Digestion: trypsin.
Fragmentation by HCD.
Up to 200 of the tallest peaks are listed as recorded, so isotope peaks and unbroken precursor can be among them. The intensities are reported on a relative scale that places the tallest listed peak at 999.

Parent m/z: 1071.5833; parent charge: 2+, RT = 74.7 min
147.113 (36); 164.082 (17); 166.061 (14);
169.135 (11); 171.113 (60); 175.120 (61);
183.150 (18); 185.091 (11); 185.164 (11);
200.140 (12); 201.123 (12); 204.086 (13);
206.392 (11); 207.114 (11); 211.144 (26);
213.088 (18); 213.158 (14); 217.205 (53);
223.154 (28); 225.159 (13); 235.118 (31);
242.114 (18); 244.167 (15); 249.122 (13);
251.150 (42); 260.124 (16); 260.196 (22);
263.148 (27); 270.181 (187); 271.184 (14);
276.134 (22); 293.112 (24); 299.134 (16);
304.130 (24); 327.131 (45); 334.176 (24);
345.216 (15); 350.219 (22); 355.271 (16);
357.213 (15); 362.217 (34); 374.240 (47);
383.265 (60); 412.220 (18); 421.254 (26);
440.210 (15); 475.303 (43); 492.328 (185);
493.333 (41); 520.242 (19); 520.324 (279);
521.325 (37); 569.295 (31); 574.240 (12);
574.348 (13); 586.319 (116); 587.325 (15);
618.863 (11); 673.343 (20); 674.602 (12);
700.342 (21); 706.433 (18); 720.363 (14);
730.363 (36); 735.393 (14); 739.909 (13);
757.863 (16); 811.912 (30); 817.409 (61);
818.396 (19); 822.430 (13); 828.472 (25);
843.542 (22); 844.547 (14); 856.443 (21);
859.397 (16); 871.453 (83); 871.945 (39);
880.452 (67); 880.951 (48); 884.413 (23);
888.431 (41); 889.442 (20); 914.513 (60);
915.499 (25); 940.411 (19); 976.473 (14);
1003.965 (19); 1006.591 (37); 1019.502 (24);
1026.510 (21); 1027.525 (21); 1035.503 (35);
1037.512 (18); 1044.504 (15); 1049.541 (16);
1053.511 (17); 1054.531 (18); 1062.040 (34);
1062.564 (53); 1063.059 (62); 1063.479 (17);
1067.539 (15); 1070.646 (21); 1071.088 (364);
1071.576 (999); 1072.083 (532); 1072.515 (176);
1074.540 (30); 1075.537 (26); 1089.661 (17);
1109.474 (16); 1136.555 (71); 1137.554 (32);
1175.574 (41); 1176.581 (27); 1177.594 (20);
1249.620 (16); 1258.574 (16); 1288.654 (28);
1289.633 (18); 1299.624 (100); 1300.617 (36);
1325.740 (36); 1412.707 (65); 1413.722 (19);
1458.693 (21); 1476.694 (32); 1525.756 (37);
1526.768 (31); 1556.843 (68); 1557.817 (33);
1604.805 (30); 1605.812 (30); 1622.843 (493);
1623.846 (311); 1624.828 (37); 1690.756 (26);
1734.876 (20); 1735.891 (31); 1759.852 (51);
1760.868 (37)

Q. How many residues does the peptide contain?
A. It has 20 residues.

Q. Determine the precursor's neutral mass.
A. Neutral mass: 2141.152 Da; formula: (m/z − 1.00728) × 2.

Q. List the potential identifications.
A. AVVLHPLLYTFASGSPDNIK
Conf.: 99%

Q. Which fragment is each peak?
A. 147.113 is y1, 260.196 is y2, 374.240 is y3, 586.319 is y5, 673.343 is y6, 730.363 is y7, 817.409 is y8, 888.431 is y9, 1035.503 is y10, 1136.555 is y11, 1299.624 is y12, 1412.707 is y13, 1622.843 is y15, 811.912 is y15++, 880.452 is y16++, 171.113 is b2, 270.181 is b3, 383.265 is b4, 520.324 is b5, 843.542 is b8, 1006.591 is b9, 1325.740 is b12, 1556.843 is b15, 357.213 is y3-NH3, 569.295 is y5-NH3, 1604.805 is y15-H2O, 871.453 is y16-H2O++, 1089.661 is b10-H2O, 618.863 is b11-H2O++, 355.271 is a4, 492.328 is a5, 1062.564 is parent-H2O++, 1071.576 is parent++, 183.150 is internal PL-CO, 185.091 is internal SP, 185.164 is internal VL-CO, 211.144 is internal PL, 213.088 is internal PD, 213.158 is internal VL, 223.154 is internal LH-CO, 235.118 is internal HP, 242.114 is internal GSP, 249.122 is internal TF, 251.150 is internal LH, 327.131 is internal PDN, 350.219 is internal VLH, 440.210 is internal PDNI, 271.184 is b3 13C, 493.333 is a5 13C, 521.325 is b5 13C, 587.325 is y5 13C, 844.547 is b8 13C, 880.951 is y16++ 13C, 889.442 is y9 13C, 1063.059 is parent-H2O++ 13C, 1072.083 is parent++ 13C, 1137.554 is y11 13C, 1300.617 is y12 13C, 1413.722 is y13 13C, 1605.812 is y15-H2O 13C, 1623.846 is y15 13C

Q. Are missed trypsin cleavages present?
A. No.

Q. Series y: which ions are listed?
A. y1, y2, y3, y5, y6, y7, y8, y9, y10, y11, y12, y13, y15 and y16.